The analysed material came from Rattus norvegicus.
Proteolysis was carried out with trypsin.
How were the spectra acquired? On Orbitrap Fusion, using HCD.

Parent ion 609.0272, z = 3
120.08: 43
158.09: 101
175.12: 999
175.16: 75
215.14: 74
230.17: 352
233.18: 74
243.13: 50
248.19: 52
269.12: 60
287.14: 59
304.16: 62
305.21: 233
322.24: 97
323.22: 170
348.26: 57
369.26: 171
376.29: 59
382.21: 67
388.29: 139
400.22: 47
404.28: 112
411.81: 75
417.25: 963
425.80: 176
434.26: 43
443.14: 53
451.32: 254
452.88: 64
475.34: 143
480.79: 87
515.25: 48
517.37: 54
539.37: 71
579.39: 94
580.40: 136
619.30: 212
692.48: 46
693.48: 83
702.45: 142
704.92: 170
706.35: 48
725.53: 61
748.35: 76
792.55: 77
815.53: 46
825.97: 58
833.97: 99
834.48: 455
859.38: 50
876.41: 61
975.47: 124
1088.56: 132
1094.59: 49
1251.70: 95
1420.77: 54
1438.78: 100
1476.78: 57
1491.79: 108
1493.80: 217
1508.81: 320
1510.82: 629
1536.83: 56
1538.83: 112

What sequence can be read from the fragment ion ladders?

The precursor sits at m/z 609.0272 with charge 3+, so the neutral mass is 1824.060 Da.

Start at 19.018 (water plus a proton) and follow the y series from the C-terminus:
y1 175.12: +156.10 = R
y2 304.16: +129.04 = E
y3 417.25: +113.09 = L/I
y5 619.30: +202.05 = maybe D + S; order not shown
y6 748.35: +129.05 = E
y7 876.41: +128.06 = Q
y8 975.47: +99.06 = V
y9 1088.56: +113.09 = L/I
The gap from the last y ion to the whole peptide (MH+) is 736.51, which corresponds to K(+304.21) with the terminal +304.21

Together the steps give [TMTpro]-K[TMTpro]LVQE<202.05>LER, with each open stretch written as its mass. Any L could be I.

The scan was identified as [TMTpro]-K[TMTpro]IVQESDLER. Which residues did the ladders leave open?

- SD: calculated 202.059, observed 202.05
The peptide's calculated mass is 1824.060 Da.

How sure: 0.99
What each peak is:
y1: 175.12
y2: 304.16
y3: 417.25
y5: 619.30
y6: 748.35
y7: 876.41
y8: 975.47
y9: 1088.56
b1++: 369.26
b2++: 425.80
b3++: 475.34
b4++: 539.37
b7++: 704.92
y1-NH3: 158.09
y2-NH3: 287.14
y3-NH3: 400.22
y4-NH3: 515.25
y7-NH3: 859.38
internal-LE-CO: 215.14
internal-LE: 243.13
cleaved tag: 305.21